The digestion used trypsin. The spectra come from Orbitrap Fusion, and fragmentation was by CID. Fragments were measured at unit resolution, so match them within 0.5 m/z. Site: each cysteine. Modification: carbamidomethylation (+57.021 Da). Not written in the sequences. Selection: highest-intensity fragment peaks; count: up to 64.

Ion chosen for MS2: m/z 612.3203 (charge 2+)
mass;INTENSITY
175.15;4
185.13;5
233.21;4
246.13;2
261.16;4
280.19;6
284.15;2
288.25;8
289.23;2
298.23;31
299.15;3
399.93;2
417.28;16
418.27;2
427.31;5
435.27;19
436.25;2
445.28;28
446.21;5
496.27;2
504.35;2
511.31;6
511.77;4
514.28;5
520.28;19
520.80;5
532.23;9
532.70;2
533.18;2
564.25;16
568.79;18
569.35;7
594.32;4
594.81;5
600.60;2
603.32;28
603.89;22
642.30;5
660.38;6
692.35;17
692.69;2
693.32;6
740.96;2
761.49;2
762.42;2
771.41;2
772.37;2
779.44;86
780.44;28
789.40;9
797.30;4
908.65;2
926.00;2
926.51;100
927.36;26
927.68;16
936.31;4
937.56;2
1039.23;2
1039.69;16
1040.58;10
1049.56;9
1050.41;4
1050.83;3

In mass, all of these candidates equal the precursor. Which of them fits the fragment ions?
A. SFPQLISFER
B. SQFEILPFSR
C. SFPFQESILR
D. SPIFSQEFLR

D.

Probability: 0.99
Peaks accounted for: y1 = 175.15, y2 = 288.25, y3 = 435.27, y4 = 564.25, y5 = 692.35, y6 = 779.44, y7 = 926.51, y8 = 1039.69, y8++ = 520.28, y9++ = 568.79, b2 = 185.13, b3 = 298.23, b4 = 445.28, b5 = 532.23, b6 = 660.38, b7 = 789.40, b9 = 1049.56, y6-NH3 = 762.42, b3-H2O = 280.19, b4-H2O = 427.31, b5-H2O = 514.28, b6-H2O = 642.30, b7-H2O = 771.41, a5 = 504.35, a4 or y3-H2O = 417.28, p-H2O++ = 603.32, y3 iso1 = 436.25, b4 iso1 = 446.21, y6 iso1 = 780.44, y7 iso1 = 927.36, y8 iso1 = 1040.58, b9 iso1 = 1050.41